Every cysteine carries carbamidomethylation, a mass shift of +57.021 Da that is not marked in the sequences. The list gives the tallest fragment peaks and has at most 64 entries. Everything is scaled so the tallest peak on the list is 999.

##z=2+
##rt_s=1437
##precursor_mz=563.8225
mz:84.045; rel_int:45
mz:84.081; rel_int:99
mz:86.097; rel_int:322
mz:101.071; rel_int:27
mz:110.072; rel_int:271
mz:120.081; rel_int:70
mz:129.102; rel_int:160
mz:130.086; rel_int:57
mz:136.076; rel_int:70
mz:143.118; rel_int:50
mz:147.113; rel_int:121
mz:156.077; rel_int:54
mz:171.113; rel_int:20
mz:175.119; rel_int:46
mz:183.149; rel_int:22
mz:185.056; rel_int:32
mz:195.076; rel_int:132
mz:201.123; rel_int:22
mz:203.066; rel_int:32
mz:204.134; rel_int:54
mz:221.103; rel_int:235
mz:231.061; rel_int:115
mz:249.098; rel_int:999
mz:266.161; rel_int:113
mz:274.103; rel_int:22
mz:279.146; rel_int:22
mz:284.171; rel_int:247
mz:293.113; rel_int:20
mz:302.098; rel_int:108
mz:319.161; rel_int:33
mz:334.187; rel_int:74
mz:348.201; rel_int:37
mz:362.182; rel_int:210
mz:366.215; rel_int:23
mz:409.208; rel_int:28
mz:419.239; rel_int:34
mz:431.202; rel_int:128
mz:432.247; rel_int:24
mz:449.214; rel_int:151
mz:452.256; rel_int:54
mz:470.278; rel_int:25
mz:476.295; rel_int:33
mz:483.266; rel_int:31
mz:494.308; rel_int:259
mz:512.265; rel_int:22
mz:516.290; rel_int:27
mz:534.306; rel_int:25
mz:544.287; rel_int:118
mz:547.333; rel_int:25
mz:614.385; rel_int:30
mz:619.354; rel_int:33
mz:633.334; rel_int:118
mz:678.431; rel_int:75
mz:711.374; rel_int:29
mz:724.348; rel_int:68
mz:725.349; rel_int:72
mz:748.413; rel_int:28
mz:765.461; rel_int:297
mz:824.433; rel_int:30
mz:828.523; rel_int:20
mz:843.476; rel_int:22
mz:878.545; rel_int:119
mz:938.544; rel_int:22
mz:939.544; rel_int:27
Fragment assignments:
84.045: a1
84.081: imm(K-NH3)
86.097: imm(L/I)
101.071: imm(Q)
110.072: imm(H)
129.102: y1-H2O
130.086: y1-NH3
147.113: y1
201.123: int. IS
221.103: a2
249.098: b2
266.161: y2-H2O
284.171: y2
334.187: a3
348.201: int. PIH
362.182: b3
419.239: int. APIH
431.202: b4-H2O
449.214: b4
476.295: y4-H2O
494.308: y4
544.287: b5-H2O
633.334: b6
678.431: y6
765.461: y7
843.476: b8
878.545: y8
Rank 1: [-17.0265]-QHISLAPIHK
Est. probability: 0.99
Other possibilities: none in contention
Modified residues: cyclisation to pyroglutamate on the N-terminus
Chemical formula: C52H83N15O13
Calculated mass: 1125.6295 Da
Species: Homo sapiens
Looks chimeric with: DDAVYELDGK, charge 2, m/z 562.76; its peaks: y2 204.134, b2 231.061, b3 302.098, y3 319.161, y4 432.247, y6 724.348

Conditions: Taxon: Homo sapiens. The sample: run type: fraction series; strain: Hep3B; material: cells; health: hepatocellular carcinoma; method: Q Exactive, data-dependent LC-MS/MS; fraction: fraction 9. Fragmentation = HCD.